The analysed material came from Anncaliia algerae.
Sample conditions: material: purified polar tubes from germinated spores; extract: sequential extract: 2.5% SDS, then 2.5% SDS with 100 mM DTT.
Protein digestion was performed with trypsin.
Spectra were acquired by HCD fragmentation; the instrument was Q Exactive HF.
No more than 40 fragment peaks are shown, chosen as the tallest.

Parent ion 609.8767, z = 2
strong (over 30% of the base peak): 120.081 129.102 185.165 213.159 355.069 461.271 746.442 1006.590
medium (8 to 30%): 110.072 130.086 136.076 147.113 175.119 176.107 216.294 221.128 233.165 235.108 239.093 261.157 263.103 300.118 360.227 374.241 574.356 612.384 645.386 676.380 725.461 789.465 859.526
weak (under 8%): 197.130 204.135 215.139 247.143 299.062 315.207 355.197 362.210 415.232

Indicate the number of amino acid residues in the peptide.
12 amino acid residues.

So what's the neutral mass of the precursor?
From (m/z − 1.00728) × 2 we get 1217.739 Da.

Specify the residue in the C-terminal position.
Lysine (K)

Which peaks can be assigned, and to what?
147.113 y1; 204.135 y2; 261.157 y3; 374.241 y4; 461.271 y5; 746.442 y8; 859.526 y9; 1006.590 y10; 213.159 b2; 360.227 b3; 574.356 b5; 645.386 b6; 129.102 y1-H2O; 130.086 y1-NH3; 185.165 a2; 197.130 int. LT-H2O; 215.139 int. LT; 247.143 int. VF; 362.210 int. FLT; 120.081 F immonium

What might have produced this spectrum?
IVFLTAISLGGK
How sure: 0.99

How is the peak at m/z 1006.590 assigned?
mz=1006.590; ion=y10; description=the last 10 residues (FLTAISLGGK), charge 1+